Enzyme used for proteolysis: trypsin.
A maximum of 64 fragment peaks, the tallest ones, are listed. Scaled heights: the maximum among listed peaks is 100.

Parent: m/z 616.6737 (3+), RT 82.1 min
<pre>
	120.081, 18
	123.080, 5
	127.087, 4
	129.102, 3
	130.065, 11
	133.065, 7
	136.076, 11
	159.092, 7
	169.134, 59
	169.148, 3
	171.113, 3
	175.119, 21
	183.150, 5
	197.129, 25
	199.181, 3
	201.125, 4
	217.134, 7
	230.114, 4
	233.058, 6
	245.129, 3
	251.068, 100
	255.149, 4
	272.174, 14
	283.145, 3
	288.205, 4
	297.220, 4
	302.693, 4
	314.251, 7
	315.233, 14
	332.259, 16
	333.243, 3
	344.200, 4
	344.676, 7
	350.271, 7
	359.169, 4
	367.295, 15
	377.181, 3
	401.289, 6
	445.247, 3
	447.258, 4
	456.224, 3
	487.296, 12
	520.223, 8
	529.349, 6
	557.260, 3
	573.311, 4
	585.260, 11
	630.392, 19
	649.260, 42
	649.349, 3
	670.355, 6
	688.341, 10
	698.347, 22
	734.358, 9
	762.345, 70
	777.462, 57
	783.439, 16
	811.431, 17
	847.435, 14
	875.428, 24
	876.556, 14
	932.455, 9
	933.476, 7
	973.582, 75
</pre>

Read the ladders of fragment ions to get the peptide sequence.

The precursor ion at m/z 616.6737 carries charge 3+, so its neutral mass is 1846.999 Da.

Reading the y ions from the C-terminus, with water plus a proton (19.018) as the start:
y1 175.119: +156.101 = R
y2 288.205: +113.086 = L/I
y3 401.289: +113.084 = L/I
y4 529.349: +128.060 = Q
y5 630.392: +101.043 = T
y6 777.462: +147.070 = F
y8 973.582: +196.120 = a gap (could be P + V, in either order)
Delta (MH+ - last y): 874.42 = a gap, not read here

Here is the b series, read from the N-terminus and starting from a proton (1.007):
b ion 520.223: +519.216 = a gap, not read here
b ion 649.260: +129.037 = E
b ion 762.345: +113.085 = L/I
b ion 875.428: +113.083 = L/I

From these steps alone: {519.216}ELL{196.120}FTQLLR. L is written for L/I.

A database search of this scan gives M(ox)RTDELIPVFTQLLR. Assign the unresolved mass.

Gap 519.216 -> M(ox)RTD (519.211)
Gap 196.120 -> PV (196.121)
The whole peptide comes to 1846.998 Da, against 1846.999 measured.

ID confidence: almost certain, 99%
Identified fragments:
175.119,y1
288.205,y2
401.289,y3
529.349,y4
630.392,y5
777.462,y6
973.582,y8
487.296,y8^2
520.223,b4
649.260,b5
762.345,b6
875.428,b7
585.260,b5-CH4SO
698.347,b6-CH4SO
811.431,b7-CH4SO
847.435,a7
169.134,internal-PV-CO
197.129,internal-PV
230.114,internal-TQ
344.200,internal-PVF
359.169,internal-FTQ-H2O
377.181,internal-FTQ
445.247,internal-PVFT
120.081,imm F